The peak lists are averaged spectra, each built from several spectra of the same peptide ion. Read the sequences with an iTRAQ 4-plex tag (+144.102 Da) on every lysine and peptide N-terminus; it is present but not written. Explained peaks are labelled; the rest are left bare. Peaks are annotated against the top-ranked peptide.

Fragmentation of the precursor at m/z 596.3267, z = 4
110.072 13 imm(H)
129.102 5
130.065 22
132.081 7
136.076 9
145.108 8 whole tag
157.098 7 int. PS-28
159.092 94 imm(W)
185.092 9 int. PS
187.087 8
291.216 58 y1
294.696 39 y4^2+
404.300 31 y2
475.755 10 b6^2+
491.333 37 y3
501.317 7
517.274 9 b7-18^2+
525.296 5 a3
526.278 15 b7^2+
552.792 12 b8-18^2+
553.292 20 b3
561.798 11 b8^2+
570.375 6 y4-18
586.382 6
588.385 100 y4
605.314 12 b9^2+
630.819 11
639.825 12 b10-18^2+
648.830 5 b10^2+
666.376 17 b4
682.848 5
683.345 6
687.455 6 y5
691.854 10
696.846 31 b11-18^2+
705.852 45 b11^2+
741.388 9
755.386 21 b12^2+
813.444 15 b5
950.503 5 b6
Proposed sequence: FNFLFHTASSNVWVPSIK
ID confidence: 99%
Calculated mass: 2381.2776 Da; Backbone bonds with an ion: 15 of 17; Species: Plasmodium falciparum

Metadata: The biological source of the sample is Plasmodium falciparum. Fragmentation mode: HCD.